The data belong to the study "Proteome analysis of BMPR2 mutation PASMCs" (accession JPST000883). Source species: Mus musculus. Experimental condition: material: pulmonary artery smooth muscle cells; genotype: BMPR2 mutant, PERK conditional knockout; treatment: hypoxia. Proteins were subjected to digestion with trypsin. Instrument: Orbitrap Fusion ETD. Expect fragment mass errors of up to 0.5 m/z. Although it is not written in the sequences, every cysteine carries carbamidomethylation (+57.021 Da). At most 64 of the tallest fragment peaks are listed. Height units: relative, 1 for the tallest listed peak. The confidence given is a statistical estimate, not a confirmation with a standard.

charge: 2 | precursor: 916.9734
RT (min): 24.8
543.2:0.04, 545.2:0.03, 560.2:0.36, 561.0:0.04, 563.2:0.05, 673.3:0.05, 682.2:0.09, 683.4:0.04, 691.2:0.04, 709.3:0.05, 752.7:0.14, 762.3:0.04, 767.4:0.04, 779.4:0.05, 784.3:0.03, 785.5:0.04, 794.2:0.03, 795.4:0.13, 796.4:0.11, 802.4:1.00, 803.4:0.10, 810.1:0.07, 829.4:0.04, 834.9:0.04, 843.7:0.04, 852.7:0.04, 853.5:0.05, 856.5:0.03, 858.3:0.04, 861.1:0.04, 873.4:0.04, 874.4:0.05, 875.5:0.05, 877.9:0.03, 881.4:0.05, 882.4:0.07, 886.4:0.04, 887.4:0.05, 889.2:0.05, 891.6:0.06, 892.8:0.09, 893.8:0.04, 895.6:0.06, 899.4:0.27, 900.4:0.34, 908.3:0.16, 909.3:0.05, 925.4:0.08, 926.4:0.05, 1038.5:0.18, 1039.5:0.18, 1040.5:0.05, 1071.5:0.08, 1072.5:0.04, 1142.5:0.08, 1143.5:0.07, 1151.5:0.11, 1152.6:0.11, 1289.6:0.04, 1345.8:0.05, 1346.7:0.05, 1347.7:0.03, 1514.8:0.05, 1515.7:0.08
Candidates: {"ITDSAGHILYAKEDATK": "99%"}
Modified residues: none
Elemental formula: C80H129N21O28
Precursor error: +0.4 ppm
From protein: Transmembrane emp24 domain-containing protein 10 (Tmed10, Q9D1D4)
Protein positions: 76-92
Precursor neutral mass: 1831.932 Da
Peak assignments: 1038.5: y9, 752.7: y14^2+, 795.4: b8, 1151.5: y10, 682.2: b7, 1142.5: b11, 1071.5: b10, 925.4: y8, 1143.5: b11 isotope, 1345.8: y12, 1346.7: y12 isotope, 563.2: y5, 1514.8: b14, 926.4: y8 isotope, 762.3: y7, 691.2: y6, 683.4: b7 isotope, 1072.5: b10 isotope